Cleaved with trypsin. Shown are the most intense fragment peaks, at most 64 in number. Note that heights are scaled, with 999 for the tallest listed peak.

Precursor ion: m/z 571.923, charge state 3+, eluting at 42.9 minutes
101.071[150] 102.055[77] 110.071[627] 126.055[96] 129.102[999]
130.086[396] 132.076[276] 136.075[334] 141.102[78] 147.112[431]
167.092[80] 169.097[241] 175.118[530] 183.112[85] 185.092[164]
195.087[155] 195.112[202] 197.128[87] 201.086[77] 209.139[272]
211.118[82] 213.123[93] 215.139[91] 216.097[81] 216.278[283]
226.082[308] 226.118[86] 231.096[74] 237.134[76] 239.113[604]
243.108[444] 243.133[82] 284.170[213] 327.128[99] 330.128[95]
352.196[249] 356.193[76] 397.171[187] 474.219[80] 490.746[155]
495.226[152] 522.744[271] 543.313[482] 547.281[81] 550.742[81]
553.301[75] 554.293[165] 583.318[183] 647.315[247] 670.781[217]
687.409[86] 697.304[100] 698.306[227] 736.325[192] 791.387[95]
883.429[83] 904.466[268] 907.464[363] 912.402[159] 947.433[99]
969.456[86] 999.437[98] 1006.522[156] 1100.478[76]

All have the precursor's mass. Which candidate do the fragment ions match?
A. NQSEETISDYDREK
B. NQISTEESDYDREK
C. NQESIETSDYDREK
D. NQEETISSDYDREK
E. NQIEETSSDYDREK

NQIEETSSDYDREK (E).

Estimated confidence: 99%
Assigned peaks: 129.102 -> y1-H2O, 243.108 -> b2, 147.112 -> y1, 130.086 -> y1-NH3, 136.075 -> imm. Y, 226.082 -> b2-NH3, 698.306 -> b6-NH3, 670.781 -> y11-H2O^2, 736.325 -> y12^2, 912.402 -> y7, 101.071 -> imm. Q, 697.304 -> b6-H2O, 999.437 -> y8, 550.742 -> y9^2, 547.281 -> y4, 102.055 -> imm. E, 356.193 -> b3, 1100.478 -> y9